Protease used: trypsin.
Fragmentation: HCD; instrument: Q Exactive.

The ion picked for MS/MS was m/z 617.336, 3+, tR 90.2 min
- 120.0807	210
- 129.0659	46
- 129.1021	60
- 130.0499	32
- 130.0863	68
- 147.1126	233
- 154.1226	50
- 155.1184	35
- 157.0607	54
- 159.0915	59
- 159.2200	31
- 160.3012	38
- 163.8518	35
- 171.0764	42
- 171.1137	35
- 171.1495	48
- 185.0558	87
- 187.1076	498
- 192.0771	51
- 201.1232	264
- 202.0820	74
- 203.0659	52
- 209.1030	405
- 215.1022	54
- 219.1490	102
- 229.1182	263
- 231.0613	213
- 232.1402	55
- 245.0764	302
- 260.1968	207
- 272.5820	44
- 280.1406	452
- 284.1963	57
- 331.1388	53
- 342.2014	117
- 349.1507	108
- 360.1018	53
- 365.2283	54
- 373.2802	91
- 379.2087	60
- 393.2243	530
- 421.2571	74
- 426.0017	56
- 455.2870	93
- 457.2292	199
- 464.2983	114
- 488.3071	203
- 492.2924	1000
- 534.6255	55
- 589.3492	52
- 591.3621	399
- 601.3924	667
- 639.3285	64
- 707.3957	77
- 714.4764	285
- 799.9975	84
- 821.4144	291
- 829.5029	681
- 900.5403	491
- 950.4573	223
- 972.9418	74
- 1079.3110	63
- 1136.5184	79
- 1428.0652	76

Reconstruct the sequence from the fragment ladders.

Precursor m/z = 617.336, charge = 3+, neutral mass = 1848.986 Da.

y series, reading in from the C-terminus, initial value water plus a proton (19.018):
y1 147.1126: +128.0948 = K
y2 260.1968: +113.0842 = L/I
y3 373.2802: +113.0834 = L/I
y4 488.3071: +115.0269 = D
y5 601.3924: +113.0853 = L/I
y6 714.4764: +113.0840 = L/I
y7 829.5029: +115.0265 = D
y8 900.5403: +71.0374 = A
Beyond the last y ion, up to the whole peptide (MH+): 949.45 = a stretch of undetermined residues

b-ion ladder, read starting at the N-terminus, from a single proton (1.007):
b2 209.1030: +208.0957 = a gap that may be A + H (this step gives no order)
b3 280.1406: +71.0376 = A
b4 393.2243: +113.0837 = L/I
b5 492.2924: +99.0681 = V
b6 591.3621: +99.0697 = V
b8 821.4144: +230.0523 = perhaps D + D
b9 950.4573: +129.0429 = E
b? 1136.5184: +186.0611 = a gap that may be W, or A + D, or E + G (this step gives no order)

So far the sequence reads [208.0957 Da]ALVV[230.0523 Da]EADLLDLLK, with masses in place of the unread parts. Leu and Ile weigh the same, so both are written L.

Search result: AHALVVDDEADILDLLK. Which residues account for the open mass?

The gap of 208.0957 is AH, calculated 208.096.
The gap of 230.0523 is DD, calculated 230.054.
Peptide mass: 1848.983 Da (calculated).

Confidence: 99%
What each peak is: 147.1126 y1, 260.1968 y2, 373.2802 y3, 488.3071 y4, 601.3924 y5, 714.4764 y6, 829.5029 y7, 900.5403 y8, 209.1030 b2, 280.1406 b3, 393.2243 b4, 492.2924 b5, 591.3621 b6, 821.4144 b8, 950.4573 b9, 1136.5184 b11, 129.1021 y1-H2O, 130.0863 y1-NH3, 365.2283 a4, 464.2983 a5, 187.1076 internal-VD-CO, 201.1232 internal-DI-CO, 203.0659 internal-DD-CO, 215.1022 internal-VD, 229.1182 internal-DI, 231.0613 internal-DD, 245.0764 internal-DE, 284.1963 internal-ALV, 342.2014 internal-DIL, 360.1018 internal-DDE, 421.2571 internal-HALV, 455.2870 internal-ILDL, 457.2292 internal-DILD